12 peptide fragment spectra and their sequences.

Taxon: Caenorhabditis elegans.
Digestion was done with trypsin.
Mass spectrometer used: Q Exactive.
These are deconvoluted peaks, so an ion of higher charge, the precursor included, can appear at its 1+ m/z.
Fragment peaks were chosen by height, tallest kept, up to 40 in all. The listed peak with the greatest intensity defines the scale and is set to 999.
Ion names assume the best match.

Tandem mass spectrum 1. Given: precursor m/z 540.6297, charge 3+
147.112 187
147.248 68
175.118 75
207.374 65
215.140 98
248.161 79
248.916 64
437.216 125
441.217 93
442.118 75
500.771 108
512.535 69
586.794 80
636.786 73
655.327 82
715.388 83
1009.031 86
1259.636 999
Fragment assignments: y1 147.112, a2 215.140, y2 248.161, y7++ 441.217, b10 1259.636
Candidate peptides:
1. LEAIRREEFDITK: fairly confident
Modifications: none; Calculated monoisotopic mass: 1618.8679 Da; Explained intensity: 58%; Bonds covered: 4 of 12; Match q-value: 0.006; Order taken from the database: L1-R6, E7-D10

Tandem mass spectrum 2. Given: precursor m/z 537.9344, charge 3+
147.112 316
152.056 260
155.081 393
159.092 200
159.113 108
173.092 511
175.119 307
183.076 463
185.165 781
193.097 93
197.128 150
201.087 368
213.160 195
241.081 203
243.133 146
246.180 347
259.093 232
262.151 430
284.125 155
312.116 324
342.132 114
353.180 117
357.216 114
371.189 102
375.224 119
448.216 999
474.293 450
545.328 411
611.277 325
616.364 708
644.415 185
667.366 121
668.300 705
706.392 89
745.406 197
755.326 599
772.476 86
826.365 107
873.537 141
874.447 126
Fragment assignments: y1 175.119, a2 185.165, b2 213.160, y2 262.151, y4 448.216, y5 611.277, b6-H2O 667.366, y6 668.300, y7 755.326, y8 826.365
Candidate peptides:
1. VIEETLTASGYGESR: confident
Modifications: none; Calculated monoisotopic mass: 1610.7788 Da; Explained intensity: 39%; Bonds covered: 8 of 14; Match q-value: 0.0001; Order taken from the database: V1-I2, E3-T7, G12-E13

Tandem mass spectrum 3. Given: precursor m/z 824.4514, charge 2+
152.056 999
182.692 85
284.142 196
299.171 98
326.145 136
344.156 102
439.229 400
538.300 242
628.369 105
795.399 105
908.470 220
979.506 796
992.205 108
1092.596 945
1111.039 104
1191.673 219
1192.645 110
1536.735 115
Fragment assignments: int GGAL 299.171, b5-H2O 326.145, b5 344.156, b6-H2O 439.229, b7-H2O 538.300, y6 795.399, y7 908.470, y8 979.506, y9 1092.596, y10 1191.673
Candidate peptides:
1. GTGGALVLAIYDEIQK: fairly confident
Modifications: none; Calculated monoisotopic mass: 1646.8879 Da; Explained intensity: 64%; Bonds covered: 6 of 15; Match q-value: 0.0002; Order taken from the database: G1-A5, Y11-K16

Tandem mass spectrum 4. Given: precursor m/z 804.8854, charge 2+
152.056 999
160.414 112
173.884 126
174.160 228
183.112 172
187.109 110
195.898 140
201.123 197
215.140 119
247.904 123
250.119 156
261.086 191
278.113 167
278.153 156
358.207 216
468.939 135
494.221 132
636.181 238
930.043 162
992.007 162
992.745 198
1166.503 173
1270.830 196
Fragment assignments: b2-H2O 183.112, b2 201.123, y2 278.153, y4 494.221, y10 1166.503
Candidate peptides:
1. VTLETDEDLVSEMK: fairly confident
Modifications: none; Calculated monoisotopic mass: 1607.7600 Da; Explained intensity: 18%; Bonds covered: 4 of 13; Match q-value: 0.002; Order taken from the database: V1-T2, L3-E4, T5-V10, S11-E12, M13-K14

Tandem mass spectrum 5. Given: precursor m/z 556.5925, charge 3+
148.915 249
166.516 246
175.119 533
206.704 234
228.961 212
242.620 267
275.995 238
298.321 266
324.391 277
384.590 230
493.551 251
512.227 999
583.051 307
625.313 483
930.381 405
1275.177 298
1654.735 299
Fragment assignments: y1 175.119, b4 512.227, b5 625.313, y7 930.381
Candidate peptides:
1. HM(ox)NILLAEC(cam)EEHR: fairly confident
Modifications: oxidation on M2 and carbamidomethylation on C9; Calculated monoisotopic mass: 1666.7556 Da; Explained intensity: 42%; Bonds covered: 4 of 12; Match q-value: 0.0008; Order taken from the database: H1-I4, A7-H12

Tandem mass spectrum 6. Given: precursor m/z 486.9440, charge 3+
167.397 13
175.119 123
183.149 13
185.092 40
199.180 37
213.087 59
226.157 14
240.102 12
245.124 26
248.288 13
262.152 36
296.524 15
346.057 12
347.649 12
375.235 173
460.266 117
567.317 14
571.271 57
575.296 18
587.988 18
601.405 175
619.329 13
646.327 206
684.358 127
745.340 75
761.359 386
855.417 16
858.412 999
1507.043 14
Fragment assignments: y1 175.119, int SP 185.092, int PK 226.157, y2-NH3 245.124, y2 262.152, y3 375.235, int PKTDE 571.271, y5 601.405, int PKTDEL 684.358, b7 745.340
Candidate peptides:
1. SSPKTDELIILSR: fairly confident
Modifications: none; Calculated monoisotopic mass: 1457.8090 Da; Explained intensity: 30%; Bonds covered: 5 of 12; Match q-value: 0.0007; Order taken from the database: S1-E7

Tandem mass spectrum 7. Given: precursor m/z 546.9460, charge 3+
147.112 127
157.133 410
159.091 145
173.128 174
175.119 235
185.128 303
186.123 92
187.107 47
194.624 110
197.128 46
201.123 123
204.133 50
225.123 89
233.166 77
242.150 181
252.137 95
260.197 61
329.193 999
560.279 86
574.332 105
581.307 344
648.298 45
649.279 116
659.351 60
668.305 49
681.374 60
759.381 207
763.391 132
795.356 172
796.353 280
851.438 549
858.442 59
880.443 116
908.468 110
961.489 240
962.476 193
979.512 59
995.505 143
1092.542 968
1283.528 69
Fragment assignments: a2 173.128, y1 175.119, b2 201.123, y3 329.193, y7 759.381, y8 858.442, b8 880.443, y9 995.505
Candidate peptides:
1. LSDTNIHVLMADPGR: fairly confident
Modifications: none; Calculated monoisotopic mass: 1637.8195 Da; Explained intensity: 27%; Bonds covered: 6 of 14; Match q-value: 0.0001; Order taken from the database: L1-S2, D3-I6, L9-D12, P13-G14

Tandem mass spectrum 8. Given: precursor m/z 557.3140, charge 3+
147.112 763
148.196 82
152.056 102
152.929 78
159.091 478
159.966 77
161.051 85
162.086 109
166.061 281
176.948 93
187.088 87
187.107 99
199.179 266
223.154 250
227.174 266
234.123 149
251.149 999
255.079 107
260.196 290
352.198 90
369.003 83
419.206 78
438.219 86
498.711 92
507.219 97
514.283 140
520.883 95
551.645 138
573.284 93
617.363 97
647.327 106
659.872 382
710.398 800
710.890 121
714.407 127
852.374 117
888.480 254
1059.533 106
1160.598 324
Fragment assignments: y1 147.112, a2 223.154, b2 251.149, y2 260.196, b3 352.198, parent-NH3+++ 551.645, y11++ 659.872, y12++ 710.398
Candidate peptides:
1. LHTPLRFESTVELK: fairly confident
Modifications: none; Calculated monoisotopic mass: 1668.9199 Da; Explained intensity: 46%; Bonds covered: 4 of 13; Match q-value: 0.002; Order taken from the database: L1-H2, P4-E12

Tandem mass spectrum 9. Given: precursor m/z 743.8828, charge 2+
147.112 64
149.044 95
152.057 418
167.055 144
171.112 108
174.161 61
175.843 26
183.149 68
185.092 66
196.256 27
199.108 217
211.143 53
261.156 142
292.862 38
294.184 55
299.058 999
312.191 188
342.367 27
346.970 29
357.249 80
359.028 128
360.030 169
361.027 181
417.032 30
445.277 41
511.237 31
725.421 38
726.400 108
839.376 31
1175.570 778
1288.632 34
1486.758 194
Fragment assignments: y1 147.112, a2 171.112, b2 199.108, y2 261.156, b3-H2O 294.184, b3 312.191, y4 445.277, y11 1175.570, parent 1486.758
Candidate peptides:
1. TPLPSALSC(cam)DAINK: fairly confident
Modifications: carbamidomethylation on C9; Calculated monoisotopic mass: 1485.7497 Da; Explained intensity: 38%; Bonds covered: 5 of 13; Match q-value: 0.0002; Order taken from the database: T1-P2, P4-D10, A11-I12

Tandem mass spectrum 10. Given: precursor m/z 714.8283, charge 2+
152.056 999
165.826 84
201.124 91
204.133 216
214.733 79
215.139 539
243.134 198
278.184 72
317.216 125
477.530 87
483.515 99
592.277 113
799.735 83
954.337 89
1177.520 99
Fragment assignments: y2 204.133, a2 215.139, b2 243.134, y3 317.216, y5 592.277
Candidate peptides:
1. LESSC(cam)FIC(cam)DIGK: fairly confident
Modifications: carbamidomethylation on C5 and carbamidomethylation on C8; Calculated monoisotopic mass: 1427.6425 Da; Explained intensity: 40%; Bonds covered: 4 of 11; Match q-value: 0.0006; Order taken from the database: L1-E2, S3-I7, C8-D9, G11-K12

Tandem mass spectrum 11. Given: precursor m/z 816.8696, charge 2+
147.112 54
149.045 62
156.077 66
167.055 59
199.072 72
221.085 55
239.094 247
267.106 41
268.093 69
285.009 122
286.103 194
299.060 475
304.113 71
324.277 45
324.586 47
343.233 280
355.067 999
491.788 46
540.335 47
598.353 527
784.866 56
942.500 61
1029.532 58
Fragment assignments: y1 147.112, b2-H2O 199.072, b3-H2O 286.103, b3 304.113, y3 343.233, y6 598.353
Candidate peptides:
1. (ac)-SSSEGNSDASAPGTPVK: fairly confident
Modifications: acetylation on the N-terminus; Calculated monoisotopic mass: 1631.7275 Da; Explained intensity: 32%; Bonds covered: 4 of 16; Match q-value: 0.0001; Order taken from the database: S1-S3, E4-A11, P12-T14, P15-V16

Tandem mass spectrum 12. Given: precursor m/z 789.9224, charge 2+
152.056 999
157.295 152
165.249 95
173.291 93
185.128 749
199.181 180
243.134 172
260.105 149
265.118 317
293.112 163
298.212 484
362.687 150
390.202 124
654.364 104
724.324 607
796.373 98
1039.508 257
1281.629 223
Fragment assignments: b2 185.128, int LE 243.134, b3 298.212, y3 390.202, y6 724.324, y9 1039.508, y11 1281.629
Candidate peptides:
1. LAILETTIGNYNEK: fairly confident
Modifications: none; Calculated monoisotopic mass: 1577.8301 Da; Explained intensity: 51%; Bonds covered: 5 of 13; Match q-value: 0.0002; Order taken from the database: L1-A2, L4-E5, T6-I8, G9-Y11, N12-K14